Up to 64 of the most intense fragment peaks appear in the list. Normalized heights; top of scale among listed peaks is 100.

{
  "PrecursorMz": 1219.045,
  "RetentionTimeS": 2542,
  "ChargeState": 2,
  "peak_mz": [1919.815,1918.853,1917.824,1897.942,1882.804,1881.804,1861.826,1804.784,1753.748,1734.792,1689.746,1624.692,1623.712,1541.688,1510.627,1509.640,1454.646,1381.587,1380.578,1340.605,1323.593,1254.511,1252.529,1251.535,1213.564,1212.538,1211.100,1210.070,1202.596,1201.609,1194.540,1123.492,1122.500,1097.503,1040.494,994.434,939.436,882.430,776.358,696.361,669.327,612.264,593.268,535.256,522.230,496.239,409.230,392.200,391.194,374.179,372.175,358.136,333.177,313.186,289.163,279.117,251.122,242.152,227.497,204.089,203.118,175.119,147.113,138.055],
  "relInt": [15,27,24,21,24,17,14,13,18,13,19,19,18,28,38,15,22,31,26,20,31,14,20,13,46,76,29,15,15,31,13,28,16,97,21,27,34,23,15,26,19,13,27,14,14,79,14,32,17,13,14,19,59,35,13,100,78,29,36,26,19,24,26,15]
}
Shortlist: {"FMIQGGDFSNQN(+0.98)GTGGESIYGEK": "99%"}
PTMs: deamidation on N12 | Monoisotopic mass: 2436.0540 Da | Backbone bonds with an ion: 15 of 22 | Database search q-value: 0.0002 | Neutral mass: 2436.075 Da | Order taken from the database: F1-M2, G5-F8, G16-E17, S18-I19, G21-E22
Interpreted peaks:
y1	147.113
int IQ	242.152
a2	251.122
b2	279.117
y3	333.177
int NQN(+0.98)	358.136
b3	392.200
y4	496.239
y6	696.361
y8	882.430
y9	939.436
y10	1040.494
y11	1097.503
y12-H2O	1194.540
y12	1212.538
y13-NH3	1323.593
y13	1340.605
b13-NH3	1380.578
b13-NH3 isotope	1381.587
y14	1454.646
y15	1541.688
y19	1917.824

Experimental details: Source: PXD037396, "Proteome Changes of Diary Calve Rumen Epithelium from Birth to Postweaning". Organism(s): Bos taurus. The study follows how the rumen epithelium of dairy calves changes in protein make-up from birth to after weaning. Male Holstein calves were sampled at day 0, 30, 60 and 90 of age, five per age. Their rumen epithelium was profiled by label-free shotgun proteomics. Experimental condition: strain: Holstein; material: rumen epithelium. Cleaved with trypsin. Run on Q Exactive HF, fragmented with HCD.